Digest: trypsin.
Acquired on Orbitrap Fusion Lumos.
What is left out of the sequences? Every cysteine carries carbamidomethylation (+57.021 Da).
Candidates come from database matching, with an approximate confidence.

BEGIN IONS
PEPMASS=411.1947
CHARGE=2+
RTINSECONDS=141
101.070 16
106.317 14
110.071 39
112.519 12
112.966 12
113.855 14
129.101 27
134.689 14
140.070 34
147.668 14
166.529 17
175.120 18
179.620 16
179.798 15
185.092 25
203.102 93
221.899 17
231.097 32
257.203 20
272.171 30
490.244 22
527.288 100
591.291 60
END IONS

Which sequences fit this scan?
TETAM[+15.9949]PR
Certainty: very high, 98%
Other contenders: none found

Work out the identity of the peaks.
a2 = 203.102, y5 = 591.291, b2 = 231.097, y2 = 272.171, y4 = 490.244, y1 = 175.120